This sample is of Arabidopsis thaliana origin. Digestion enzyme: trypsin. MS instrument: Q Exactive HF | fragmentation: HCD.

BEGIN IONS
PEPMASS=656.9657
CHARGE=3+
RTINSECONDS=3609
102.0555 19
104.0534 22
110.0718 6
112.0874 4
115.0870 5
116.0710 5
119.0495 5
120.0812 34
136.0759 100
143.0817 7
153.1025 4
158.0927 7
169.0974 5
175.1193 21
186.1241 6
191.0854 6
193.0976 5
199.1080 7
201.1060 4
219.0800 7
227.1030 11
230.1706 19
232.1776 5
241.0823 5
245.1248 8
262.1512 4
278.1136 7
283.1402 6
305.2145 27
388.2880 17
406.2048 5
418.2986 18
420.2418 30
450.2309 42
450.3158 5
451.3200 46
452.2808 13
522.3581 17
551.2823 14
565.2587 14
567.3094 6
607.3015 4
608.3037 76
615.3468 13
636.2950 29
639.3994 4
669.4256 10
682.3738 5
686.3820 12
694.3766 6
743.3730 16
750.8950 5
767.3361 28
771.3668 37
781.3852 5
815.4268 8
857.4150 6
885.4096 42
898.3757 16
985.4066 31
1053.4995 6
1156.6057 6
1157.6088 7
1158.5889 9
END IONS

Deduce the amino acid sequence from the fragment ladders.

Neutral precursor mass: 1967.875 Da, from m/z 656.9657 at charge 3+.

y ladder (C-terminus first), start = water + proton (19.018):
y1 175.1193: +156.1015 = R
y2 262.1512: +87.0319 = S
y4 450.2309: +188.0797 = a gap that fits G + M, or S + T (order open)
y5 565.2587: +115.0278 = D
y6 636.2950: +71.0363 = A
y7 767.3361: +131.0411 = M
y8 898.3757: +131.0396 = M
y9 985.4066: +87.0309 = S
From the last y ion to the intact peptide (MH+): 983.48 = a stretch of undetermined residues

b-ion series, N-terminus onward, starting at 1.007 (a proton):
b1 420.2418: +419.2345 = D with the terminal +304.21
b2 551.2823: +131.0405 = M
b3 608.3037: +57.0214 = G
b4 771.3668: +163.0631 = Y
b5 885.4096: +114.0428 = N

From b 885.4096, y 985.4066 and the neutral mass: 99.07 = V

What the steps support is (+304.21)-DMGYNVSMMAD(188.0797 Da)SR; they leave the rest open.

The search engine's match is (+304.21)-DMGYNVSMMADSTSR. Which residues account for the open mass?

188.0797 Da is ST, whose residues add up to 188.080.
The whole peptide comes to 1967.871 Da, against 1967.875 measured.

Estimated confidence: firm, 99%
Identified fragments:
immonium M: 104.0534
immonium R-NH3: 112.0874
immonium Y: 136.0759
y1-NH3: 158.0927
y1: 175.1193
internal-SM-CO: 191.0854
internal-SM: 219.0800
y2-NH3: 245.1248
y2: 262.1512
internal-YN: 278.1136
whole tag: 305.2145
b1: 420.2418
y4: 450.2309
b2: 551.2823
y5: 565.2587
b3: 608.3037
y6: 636.2950
a4: 743.3730
y7: 767.3361
b4: 771.3668
a5: 857.4150
b5: 885.4096
y8: 898.3757
y9: 985.4066
b7-H2O: 1053.4995